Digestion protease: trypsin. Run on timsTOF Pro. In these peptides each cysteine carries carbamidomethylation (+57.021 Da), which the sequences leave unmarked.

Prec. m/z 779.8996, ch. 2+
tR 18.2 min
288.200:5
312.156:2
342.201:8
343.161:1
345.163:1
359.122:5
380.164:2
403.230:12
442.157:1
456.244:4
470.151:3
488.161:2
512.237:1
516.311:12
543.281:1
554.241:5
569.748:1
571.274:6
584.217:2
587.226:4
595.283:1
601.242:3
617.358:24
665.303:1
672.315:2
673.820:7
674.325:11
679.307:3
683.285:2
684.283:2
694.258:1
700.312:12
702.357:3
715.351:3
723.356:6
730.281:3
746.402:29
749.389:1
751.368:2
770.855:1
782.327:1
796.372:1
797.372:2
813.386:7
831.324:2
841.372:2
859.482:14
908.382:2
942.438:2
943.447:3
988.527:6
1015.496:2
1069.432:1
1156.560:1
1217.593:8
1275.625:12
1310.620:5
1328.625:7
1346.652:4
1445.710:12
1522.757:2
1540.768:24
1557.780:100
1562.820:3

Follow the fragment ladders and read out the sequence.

A precursor at m/z 779.8996 with charge 2+ means a neutral mass of 1557.785 Da.

From a start of water plus a proton (19.018), the y ions read from the C-terminal end:
y2 288.200: +269.182 = a mass that would fit L/I + R
y3 403.230: +115.030 = D
y4 516.311: +113.081 = L/I
y5 617.358: +101.047 = T
y6 746.402: +129.044 = E
y7 859.482: +113.080 = L/I
y8 988.527: +129.045 = E
y10 1217.593: +229.066 = a mass that would fit D + N
y11 1346.652: +129.059 = E
y12 1445.710: +99.058 = V
Intact peptide (MH+) less the final y ion: 113.08 = L/I

Here is the b series, read from the N-terminus and starting from a proton (1.007):
b ion 342.201: +341.194 = a gap, left open
b ion 456.244: +114.043 = N
b ion 571.274: +115.030 = D
b ion 700.312: +129.038 = E
b ion 813.386: +113.074 = L/I
b ion 942.438: +129.052 = E
b ion 1156.560: +214.122 = a mass that would fit L/I + T
From: last b ion; to: whole peptide (MH+ - H2O); difference: 384.22 = a gap, left open

Reading, N- to C-terminus: LVENDELETLD(269.182 Da) (unresolved stretches are given as masses). Any L could be I.

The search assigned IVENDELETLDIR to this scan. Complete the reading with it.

The gap of 269.182 is IR, calculated 269.185.
Total: 1557.789 Da calculated, 1557.785 Da from the precursor.

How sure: near certain, 99%
Interpreted peaks: y2 = 288.200 | b3 = 342.201 | int VEN = 343.161 | y3 = 403.230 | b4 = 456.244 | int ENDE = 488.161 | y4 = 516.311 | y9-H2O++ = 543.281 | b5-NH3 = 554.241 | b5 = 571.274 | y5 = 617.358 | y11-NH3++ = 665.303 | a6 = 672.315 | y11++ = 673.820 | y11++ isotope = 674.325 | b6-NH3 = 683.285 | b6 = 700.312 | y12++ = 723.356 | y6 = 746.402 | b7-NH3 = 796.372 | b7 = 813.386 | y7 = 859.482 | b8 = 942.438 | y8 = 988.527 | b10 = 1156.560 | y10 = 1217.593 | y11-H2O = 1328.625 | y11 = 1346.652 | y12 = 1445.710